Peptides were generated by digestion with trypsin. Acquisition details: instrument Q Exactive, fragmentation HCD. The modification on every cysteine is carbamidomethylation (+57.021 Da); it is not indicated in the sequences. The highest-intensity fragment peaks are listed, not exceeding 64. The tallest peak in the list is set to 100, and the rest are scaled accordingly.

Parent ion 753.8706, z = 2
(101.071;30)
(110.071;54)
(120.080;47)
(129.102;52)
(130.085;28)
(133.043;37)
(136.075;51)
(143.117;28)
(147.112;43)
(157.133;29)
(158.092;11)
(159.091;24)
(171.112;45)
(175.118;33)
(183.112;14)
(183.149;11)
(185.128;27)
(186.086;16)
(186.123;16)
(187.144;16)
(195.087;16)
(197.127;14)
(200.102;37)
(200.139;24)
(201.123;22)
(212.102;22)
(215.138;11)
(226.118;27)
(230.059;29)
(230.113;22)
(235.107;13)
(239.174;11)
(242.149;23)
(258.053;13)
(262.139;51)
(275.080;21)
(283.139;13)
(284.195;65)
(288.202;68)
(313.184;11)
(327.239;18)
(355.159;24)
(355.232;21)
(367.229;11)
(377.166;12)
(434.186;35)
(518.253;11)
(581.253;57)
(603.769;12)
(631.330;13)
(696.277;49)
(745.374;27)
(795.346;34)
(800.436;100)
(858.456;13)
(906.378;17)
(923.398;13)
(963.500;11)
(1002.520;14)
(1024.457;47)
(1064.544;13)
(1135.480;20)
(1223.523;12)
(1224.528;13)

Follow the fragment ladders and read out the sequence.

The precursor m/z of 753.8706 at charge 2+ translates to a neutral mass of 1505.727 Da.

y series, reading in from the C-terminus, initial value water plus a proton (19.018):
y1 147.112: +128.094 = K
y2 262.139: +115.027 = D
y3 377.166: +115.027 = D
y4 434.186: +57.020 = G
y5 581.253: +147.067 = F
y6 696.277: +115.024 = D
y7 795.346: +99.069 = V
y8 923.398: +128.052 = Q
y9 1024.457: +101.059 = T
Last y ion to whole peptide (MH+): 482.28 = an open gap

b ladder, starting at 1.007 for a proton, read from the N-terminus:
b2 171.112: +170.105 = maybe A + V, or G + L/I; order not shown
b3 284.195: +113.083 = L/I
b4 355.232: +71.037 = A

The complement of y 1024.457 lies 128.05 from b 355.232: Q

These singly charged ions give only part of the sequence: [gap 170.105]LAQTQVDFGDDK. I and L are not distinguished.

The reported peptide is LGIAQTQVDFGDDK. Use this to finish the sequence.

Gap 170.105 -> LG (170.106)
Peptide mass: 1505.736 Da (calculated).

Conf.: confident, 99%
What each peak is: 147.11 y1, 262.14 y2, 377.17 y3, 434.19 y4, 581.25 y5, 696.28 y6, 795.35 y7, 923.40 y8, 1024.46 y9, 171.11 b2, 284.20 b3, 355.23 b4, 129.10 y1-H2O, 130.09 y1-NH3, 906.38 y8-NH3, 1135.48 y10-NH3, 603.77 y11-NH3²⁺, 143.12 a2, 327.24 a4, 242.15 int GIA, 313.18 int IAQ, 101.07 imm(Q), 120.08 imm(F)